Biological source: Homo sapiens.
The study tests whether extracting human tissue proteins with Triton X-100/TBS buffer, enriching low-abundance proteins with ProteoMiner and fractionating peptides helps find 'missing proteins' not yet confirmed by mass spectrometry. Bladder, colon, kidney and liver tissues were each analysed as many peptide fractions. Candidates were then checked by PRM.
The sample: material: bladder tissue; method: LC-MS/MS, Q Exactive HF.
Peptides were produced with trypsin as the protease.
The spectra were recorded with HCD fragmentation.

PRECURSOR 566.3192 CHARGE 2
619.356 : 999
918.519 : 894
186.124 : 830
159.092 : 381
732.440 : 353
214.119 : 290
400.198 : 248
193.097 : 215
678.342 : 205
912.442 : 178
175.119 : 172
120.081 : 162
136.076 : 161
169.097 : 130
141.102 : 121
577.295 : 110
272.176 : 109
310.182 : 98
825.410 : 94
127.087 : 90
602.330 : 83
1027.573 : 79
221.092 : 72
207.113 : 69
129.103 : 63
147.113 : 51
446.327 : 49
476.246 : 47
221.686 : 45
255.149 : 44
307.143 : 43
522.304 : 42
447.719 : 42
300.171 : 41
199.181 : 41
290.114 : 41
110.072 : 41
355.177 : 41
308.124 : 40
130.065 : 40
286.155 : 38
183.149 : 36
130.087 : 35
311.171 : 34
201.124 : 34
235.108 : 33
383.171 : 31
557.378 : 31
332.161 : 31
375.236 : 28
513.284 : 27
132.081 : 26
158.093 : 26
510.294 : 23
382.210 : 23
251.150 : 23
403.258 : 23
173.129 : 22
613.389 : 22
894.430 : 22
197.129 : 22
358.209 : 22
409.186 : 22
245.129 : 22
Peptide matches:
1. NVWLPFSIR, 0.99
Modified residues: none
Theoretical neutral mass: 1130.6237 Da
Error: +0.2 ppm
Matched intensity: 68%
Bond coverage: 6 of 8
Observed mass: 1130.624 Da
Peaks accounted for:
120.08 → Imm-F
158.09 → y1-NH3
159.09 → Imm-W
173.13 → internal SI-CO
175.12 → y1
186.12 → a2
201.12 → internal SI
207.11 → internal FS-CO
214.12 → b2
235.11 → internal FS
245.13 → internal PF
272.18 → internal WL-CO
286.16 → internal VW
300.17 → internal WL
310.18 → y5++
332.16 → internal PFS
358.21 → y3-NH3
375.24 → y3
383.17 → b3-NH3
400.20 → b3
513.28 → b4
522.30 → y4
602.33 → y5-NH3
619.36 → y5
732.44 → y6
918.52 → y7